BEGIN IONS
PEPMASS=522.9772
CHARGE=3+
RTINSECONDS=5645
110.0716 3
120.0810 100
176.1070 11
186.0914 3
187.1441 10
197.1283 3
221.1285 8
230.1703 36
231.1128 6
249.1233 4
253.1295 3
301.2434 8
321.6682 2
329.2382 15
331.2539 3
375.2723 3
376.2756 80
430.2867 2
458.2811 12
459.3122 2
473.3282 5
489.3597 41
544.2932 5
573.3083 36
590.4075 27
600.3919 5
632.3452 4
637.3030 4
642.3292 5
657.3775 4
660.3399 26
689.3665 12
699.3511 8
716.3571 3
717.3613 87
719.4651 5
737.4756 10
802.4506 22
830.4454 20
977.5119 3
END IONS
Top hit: (tmt)-VEDSGIFTIK(tmt) - 0.99
Molecular formula: C66[13C]8H121N13[15N]2O21
Monoisotopic mass: 1565.9071 Da
Matched intensity: 89%
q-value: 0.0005
Order not shown by the fragments: none
Explained peaks:
y1: 376.2756
y2: 489.3597
y3: 590.4075
y4: 737.4756
b1: 329.2382
b2: 458.2811
b3: 573.3083
b4: 660.3399
b5: 717.3613
b6: 830.4454
b7: 977.5119
y4-H2O: 719.4651
b4-H2O: 642.3292
b5-H2O: 699.3511
a1: 301.2434
a2: 430.2867
a4: 632.3452
a5: 689.3665
a6: 802.4506
internal FT-CO: 221.1285
internal FT-H2O: 231.1128
internal FT: 249.1233
imm(F): 120.0810
intact tag: 230.1703

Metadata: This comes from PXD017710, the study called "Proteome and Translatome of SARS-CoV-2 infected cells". The sample was sourced from Homo sapiens. Recorded for this sample: run type: fraction series; material: cells; fraction: 5. The protein sample was treated with trypsin for digestion. Which instrument and fragmentation? Q Exactive HF and HCD.